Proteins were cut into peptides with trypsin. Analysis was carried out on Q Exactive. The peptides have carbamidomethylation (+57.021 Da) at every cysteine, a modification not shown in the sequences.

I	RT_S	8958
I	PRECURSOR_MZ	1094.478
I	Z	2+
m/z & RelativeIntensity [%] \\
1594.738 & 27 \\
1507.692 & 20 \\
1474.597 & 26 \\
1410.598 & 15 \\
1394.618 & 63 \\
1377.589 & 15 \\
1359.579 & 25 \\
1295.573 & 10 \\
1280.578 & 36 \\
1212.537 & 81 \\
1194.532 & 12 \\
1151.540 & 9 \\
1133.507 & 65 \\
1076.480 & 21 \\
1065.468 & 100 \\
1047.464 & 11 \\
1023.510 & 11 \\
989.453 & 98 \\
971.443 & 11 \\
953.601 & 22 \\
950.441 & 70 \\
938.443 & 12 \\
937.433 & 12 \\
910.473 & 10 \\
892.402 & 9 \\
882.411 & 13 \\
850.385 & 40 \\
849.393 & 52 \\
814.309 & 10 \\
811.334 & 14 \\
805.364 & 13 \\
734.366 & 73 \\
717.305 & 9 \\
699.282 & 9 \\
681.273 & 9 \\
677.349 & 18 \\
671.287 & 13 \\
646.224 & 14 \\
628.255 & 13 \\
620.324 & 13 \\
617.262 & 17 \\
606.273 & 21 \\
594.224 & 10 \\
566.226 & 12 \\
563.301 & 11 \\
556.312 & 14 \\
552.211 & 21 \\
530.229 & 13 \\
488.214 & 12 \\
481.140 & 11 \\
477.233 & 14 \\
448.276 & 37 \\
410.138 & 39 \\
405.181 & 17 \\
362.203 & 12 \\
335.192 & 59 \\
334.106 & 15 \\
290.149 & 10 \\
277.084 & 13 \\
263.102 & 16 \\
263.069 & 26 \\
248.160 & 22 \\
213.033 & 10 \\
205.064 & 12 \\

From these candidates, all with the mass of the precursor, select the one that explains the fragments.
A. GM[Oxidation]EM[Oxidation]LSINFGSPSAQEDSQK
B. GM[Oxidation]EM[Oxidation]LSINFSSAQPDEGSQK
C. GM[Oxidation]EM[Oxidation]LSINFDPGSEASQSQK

Choose A, GM[Oxidation]EM[Oxidation]LSINFGSPSAQEDSQK.

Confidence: 99%
Fragment ions: 362.203 y(3), 477.233 y(4), 606.273 y(5), 805.364 y(7), 892.402 y(8), 989.453 y(9), 1076.480 y(10), 1133.507 y(11), 1280.578 y(12), 1394.618 y(13), 1507.692 y(14), 1594.738 y(15), 205.064 b(2), 334.106 b(3), 481.140 b(4), 594.224 b(5), 717.305 y(6)-NH3, 971.443 y(9)-H2O, 530.229 y(10)-NH3++, 1377.589 y(13)-NH3, 617.262 b(6)-CH4SO, 628.255 int. PSAQED